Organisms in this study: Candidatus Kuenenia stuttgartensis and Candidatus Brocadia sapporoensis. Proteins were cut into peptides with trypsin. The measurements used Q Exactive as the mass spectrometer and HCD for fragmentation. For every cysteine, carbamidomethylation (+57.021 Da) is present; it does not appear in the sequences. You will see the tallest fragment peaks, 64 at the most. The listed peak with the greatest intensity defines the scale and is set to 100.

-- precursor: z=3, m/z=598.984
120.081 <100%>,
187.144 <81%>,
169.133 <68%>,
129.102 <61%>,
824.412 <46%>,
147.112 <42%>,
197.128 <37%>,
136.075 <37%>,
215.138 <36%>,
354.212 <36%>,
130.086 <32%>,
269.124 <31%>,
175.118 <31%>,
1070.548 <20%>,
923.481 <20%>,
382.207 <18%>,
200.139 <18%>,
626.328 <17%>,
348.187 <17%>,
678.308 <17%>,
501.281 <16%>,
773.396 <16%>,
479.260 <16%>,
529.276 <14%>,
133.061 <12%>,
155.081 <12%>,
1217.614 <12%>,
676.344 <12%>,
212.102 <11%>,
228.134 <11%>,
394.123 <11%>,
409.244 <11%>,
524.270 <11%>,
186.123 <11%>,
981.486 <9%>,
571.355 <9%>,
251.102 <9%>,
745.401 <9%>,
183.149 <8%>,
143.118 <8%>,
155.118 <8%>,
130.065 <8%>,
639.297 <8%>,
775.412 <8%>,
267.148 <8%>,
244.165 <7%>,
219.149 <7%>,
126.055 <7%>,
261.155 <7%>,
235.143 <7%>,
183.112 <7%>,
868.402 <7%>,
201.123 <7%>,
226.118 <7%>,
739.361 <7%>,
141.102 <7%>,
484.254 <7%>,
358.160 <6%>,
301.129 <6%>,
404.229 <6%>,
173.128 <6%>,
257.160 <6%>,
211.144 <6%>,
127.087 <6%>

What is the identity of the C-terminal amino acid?
Lysine, written K.

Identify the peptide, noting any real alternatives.
VPPGGGLFFVGKDDYVK [very strong, 99%]

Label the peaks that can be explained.
F immonium (120.081), a2 (169.133), y1-H2O (129.102), y7 (824.412), y1 (147.112), b2 (197.128), Y immonium (136.075), y1-NH3 (130.086), int(PGGG) (269.124), y9 (1070.548), y8 (923.481), int(PGGGL) (382.207), int(PPGGGL) (479.260), int(PGGGLF) (529.276), y10 (1217.614), int(PGG) (212.102), int(GGL) (228.134), int(DDY) (394.123), y3 (409.244), y4 (524.270), y5 (639.297)

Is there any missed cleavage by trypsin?
Missed sites: 1, after K12.

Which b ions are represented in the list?
b2.